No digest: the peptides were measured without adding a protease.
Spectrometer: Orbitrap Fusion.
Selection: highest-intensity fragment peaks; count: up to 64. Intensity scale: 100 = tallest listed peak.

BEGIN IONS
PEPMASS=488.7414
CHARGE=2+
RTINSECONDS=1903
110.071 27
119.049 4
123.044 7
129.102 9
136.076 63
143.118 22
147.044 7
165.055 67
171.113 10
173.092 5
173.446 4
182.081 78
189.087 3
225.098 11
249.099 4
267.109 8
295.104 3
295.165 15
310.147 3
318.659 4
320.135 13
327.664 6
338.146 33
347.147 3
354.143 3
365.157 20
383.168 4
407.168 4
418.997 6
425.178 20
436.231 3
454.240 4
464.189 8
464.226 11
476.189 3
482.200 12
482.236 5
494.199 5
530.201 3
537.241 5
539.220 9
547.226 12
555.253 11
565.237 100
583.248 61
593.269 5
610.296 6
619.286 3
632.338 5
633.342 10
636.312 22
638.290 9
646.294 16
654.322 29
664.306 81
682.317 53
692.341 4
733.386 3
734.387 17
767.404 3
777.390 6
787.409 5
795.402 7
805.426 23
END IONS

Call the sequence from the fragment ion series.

The neutral mass calculated from the precursor m/z 488.7414 and charge 2+ is 975.468 Da.

b series, reading in from the N-terminus, initial value a proton (1.007):
b ion 338.146: +337.139 = a gap of unknown composition
b ion 425.178: +87.032 = S
b ion 482.200: +57.022 = G
b ion 583.248: +101.048 = T
b ion 682.317: +99.069 = V
b ion 795.402: +113.085 = L/I
Beyond the last b ion, up to the whole peptide (MH+, less water): 163.06 = Y

Partial sequence: [337.139 Da]SGTVLY. L stands for leucine or isoleucine, which have the same mass.

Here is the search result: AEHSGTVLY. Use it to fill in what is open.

AEH accounts for the 337.139 gap (calc. 337.139).
The whole peptide comes to 975.466 Da, against 975.468 measured.

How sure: 99%
Marked peaks:
immonium H 110.071
immonium Y 136.076
a2 173.092
y1 182.081
internal HS 225.098
internal EH-H2O 249.099
internal EH 267.109
y2 295.165
b3-H2O 320.135
b3 338.146
internal EHS 354.143
internal HSGT 383.168
b4-H2O 407.168
b4 425.178
b5-H2O 464.189
b5 482.200
a6 555.253
b6-H2O 565.237
b6 583.248
a7 654.322
b7-H2O 664.306
b7 682.317
a8 767.404
b8-H2O 777.390
b8 795.402